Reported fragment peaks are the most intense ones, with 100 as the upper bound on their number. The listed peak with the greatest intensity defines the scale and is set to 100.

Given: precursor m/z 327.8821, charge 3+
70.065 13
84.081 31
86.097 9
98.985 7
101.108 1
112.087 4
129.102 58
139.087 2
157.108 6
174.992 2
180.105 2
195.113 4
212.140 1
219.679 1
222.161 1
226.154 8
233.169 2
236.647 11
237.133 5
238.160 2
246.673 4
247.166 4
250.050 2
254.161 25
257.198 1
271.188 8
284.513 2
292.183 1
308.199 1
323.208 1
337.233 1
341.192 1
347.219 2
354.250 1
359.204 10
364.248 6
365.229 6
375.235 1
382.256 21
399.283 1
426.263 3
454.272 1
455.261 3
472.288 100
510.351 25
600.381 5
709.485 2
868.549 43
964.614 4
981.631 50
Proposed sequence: RPKKPRSL, probability 0.99
Formula: C43H80N16O10; Calculated mass: 980.6243 Da; Explained intensity: 67%; Bond coverage: 4 of 7; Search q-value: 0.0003; From protein: 1,4-alpha-glucan-branching enzyme (GBE1, Q04446); Position in protein: 190-197; Taxon: Homo sapiens; Order not shown by the fragments: R1-P2, R6-L8
Ion assignments:
472.29 y4
981.63 precursor
84.08 immonium K-NH3
510.35 b4
254.16 b2
382.26 b3
70.07 immonium P
236.65 y4(2+)
86.10 immonium L/I
226.15 int(PK)
364.25 b3-H2O
365.23 b3-NH3
600.38 y5
237.13 b2-NH3
247.17 b4-NH3(2+)
112.09 immonium R-NH3
246.67 b4-H2O(2+)
455.26 y4-NH3
375.24 y3
454.27 y4-H2O
341.19 int(PRS)
257.20 int(KK)
101.11 immonium K
292.18 y5-NH3(2+)
354.25 int(PKK)

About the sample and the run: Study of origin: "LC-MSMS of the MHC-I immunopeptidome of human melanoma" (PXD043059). The sample material stems from Homo sapiens. Sample details: extract: MHC class I immunoprecipitated peptides. The analysis was done without digesting the sample with a protease. Acquisition instrument: orbitrap.